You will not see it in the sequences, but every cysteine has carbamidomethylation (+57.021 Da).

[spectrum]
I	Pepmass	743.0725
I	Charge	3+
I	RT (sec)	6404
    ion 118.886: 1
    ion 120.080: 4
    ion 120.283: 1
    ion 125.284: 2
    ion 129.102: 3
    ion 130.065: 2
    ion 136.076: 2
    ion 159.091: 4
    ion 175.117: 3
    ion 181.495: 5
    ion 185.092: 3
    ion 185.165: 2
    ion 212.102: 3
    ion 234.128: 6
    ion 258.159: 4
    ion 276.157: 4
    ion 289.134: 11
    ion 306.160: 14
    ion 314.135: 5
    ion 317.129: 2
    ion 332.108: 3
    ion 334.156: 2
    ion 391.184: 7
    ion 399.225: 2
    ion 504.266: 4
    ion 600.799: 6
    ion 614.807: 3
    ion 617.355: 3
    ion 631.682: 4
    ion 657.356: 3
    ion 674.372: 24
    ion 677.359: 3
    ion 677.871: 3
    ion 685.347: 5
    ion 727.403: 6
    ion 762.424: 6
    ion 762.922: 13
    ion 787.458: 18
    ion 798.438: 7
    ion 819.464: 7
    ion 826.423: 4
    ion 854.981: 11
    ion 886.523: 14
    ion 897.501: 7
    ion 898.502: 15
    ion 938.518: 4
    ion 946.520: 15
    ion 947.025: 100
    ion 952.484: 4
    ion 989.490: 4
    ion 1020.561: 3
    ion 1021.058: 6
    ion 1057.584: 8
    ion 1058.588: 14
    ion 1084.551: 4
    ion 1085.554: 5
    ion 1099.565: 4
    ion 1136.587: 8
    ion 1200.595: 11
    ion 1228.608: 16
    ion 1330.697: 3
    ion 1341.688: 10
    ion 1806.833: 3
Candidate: AKLDAGELVSDEIVLGLIDEK 0.99
Mods: none
Theoretical neutral mass: 2226.1995 Da
Matched intensity: 32%
Bond coverage: 12 of 20
Protein: Adenylate kinase, putative (TGME49_224900, A0A125YJX9)
Protein positions: 87-107
Species: Toxoplasma gondii
Peak assignments:
y6 674.372
y7 787.458
b12 1228.608
y8 886.523
y14-H2O++ 762.922
b13 1341.688
b8 798.438
y3 391.184
b9 897.501
b7 685.347
b11 1099.565
y2 276.157
y4 504.266
y1-H2O 129.102
y12 1330.697
y5 617.355
y6-NH3 657.356
b12++ 614.807
int SDE 332.108
int GELV 399.225

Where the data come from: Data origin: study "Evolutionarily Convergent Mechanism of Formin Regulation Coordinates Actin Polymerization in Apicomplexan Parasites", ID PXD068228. The sample originates from Toxoplasma gondii ME49. Sample details: strain: ME49; extract: in-gel tryptic digest. Protein digestion was performed with trypsin. Spectrometer: Orbitrap Eclipse.